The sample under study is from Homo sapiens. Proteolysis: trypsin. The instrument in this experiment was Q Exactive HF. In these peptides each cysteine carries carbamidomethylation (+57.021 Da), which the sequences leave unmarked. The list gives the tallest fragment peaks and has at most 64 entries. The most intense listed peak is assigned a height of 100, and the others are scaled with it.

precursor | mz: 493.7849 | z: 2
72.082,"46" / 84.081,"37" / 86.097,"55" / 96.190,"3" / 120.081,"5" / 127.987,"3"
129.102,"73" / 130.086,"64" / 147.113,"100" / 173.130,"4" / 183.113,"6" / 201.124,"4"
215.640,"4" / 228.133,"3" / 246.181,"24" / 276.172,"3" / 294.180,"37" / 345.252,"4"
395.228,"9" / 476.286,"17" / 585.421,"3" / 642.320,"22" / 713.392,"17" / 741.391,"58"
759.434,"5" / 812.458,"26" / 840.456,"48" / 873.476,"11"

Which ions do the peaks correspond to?
* 147.113 = y1
* 246.181 = y2
* 345.252 = y3
* 759.434 = y6
* 873.476 = y7
* 228.133 = b2
* 642.320 = b5
* 741.391 = b6
* 840.456 = b7
* 129.102 = y1-H2O
* 130.086 = y1-NH3
* 713.392 = a6
* 812.458 = a7
* 72.082 = imm V
* 84.081 = imm K-NH3
* 86.097 = imm L/I

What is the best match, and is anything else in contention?
LNEREVVK (confidence 98%)

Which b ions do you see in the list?
b2, b5, b6 and b7.